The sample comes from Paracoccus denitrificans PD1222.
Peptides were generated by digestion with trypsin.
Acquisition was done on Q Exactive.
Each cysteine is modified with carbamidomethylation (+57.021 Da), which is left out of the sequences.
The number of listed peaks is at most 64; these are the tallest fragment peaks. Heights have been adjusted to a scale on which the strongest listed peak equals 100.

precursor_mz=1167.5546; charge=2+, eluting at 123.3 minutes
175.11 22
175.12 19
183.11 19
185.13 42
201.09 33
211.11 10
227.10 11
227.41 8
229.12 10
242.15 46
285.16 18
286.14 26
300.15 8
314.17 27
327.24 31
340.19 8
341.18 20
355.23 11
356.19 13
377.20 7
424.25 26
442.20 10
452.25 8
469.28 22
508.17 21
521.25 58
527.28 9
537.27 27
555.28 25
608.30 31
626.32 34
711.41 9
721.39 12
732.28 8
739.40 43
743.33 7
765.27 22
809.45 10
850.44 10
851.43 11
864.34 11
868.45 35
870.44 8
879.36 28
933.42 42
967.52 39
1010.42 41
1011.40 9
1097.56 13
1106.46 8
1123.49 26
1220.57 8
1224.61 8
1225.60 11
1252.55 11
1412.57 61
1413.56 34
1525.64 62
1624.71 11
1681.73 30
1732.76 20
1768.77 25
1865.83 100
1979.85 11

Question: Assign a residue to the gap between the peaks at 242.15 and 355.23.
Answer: The residue matching the gap of 113.08 is leucine or isoleucine (L/I), residue mass 113.08.

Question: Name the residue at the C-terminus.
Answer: Arginine, symbol R.

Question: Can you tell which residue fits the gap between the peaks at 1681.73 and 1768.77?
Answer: The interval measures 87.04 and matches serine (S), residue mass 87.03.

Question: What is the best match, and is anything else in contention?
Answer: LAGLNPSGVICEIMNEDGSMAR
Match probability: 90%

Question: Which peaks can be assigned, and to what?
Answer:
- y1, 175.12
- b2, 185.13
- b3, 242.15
- GLN internal, 285.16
- a4, 327.24
- PSGV internal, 341.18
- b4, 355.23
- AGLN internal, 356.19
- y3, 377.20
- b5-NH3, 452.25
- b5, 469.28
- y5, 521.25
- b9, 809.45
- y8, 879.36
- y17++, 933.42
- y9, 1010.42
- y10-NH3, 1106.46
- y10, 1123.49
- y11, 1252.55
- y12, 1412.57
- y13, 1525.64
- y14, 1624.71
- y15, 1681.73
- y16, 1768.77
- y17, 1865.83
- y18, 1979.85

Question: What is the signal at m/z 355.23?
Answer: Assignment for m/z 355.23: b4, i.e. the first 4 residues (LAGL), charge 1+.

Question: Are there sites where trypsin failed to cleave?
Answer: No missed sites.